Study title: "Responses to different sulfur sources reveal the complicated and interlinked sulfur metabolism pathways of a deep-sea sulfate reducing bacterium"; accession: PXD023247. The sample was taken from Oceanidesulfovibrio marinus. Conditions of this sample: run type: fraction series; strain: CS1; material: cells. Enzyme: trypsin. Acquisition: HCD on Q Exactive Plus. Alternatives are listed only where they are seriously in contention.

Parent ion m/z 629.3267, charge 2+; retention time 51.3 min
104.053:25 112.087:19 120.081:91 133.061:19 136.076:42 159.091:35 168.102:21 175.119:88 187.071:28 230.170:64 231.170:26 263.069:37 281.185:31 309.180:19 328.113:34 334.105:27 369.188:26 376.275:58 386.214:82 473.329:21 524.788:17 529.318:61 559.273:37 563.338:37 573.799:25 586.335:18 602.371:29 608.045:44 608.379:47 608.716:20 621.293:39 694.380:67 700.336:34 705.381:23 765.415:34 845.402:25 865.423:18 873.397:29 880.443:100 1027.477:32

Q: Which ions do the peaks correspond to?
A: 231.170 (y2 +LV) | 563.338 (b3 +[+229.1629]-LYG) | 694.380 (b4 +M) | 765.415 (b5 +A) | 880.443 (b6 +D) | 1027.477 (b7 +M[+15.9949]) | 334.105 (int. ADM[+15.9949]) | 104.053 (imm(M)) | 136.076 (imm(Y)) | 230.170 (tag ion)

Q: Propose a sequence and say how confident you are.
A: [+229.1629]-LYGMADM[+15.9949]LV
Assignment confidence: confident, 99%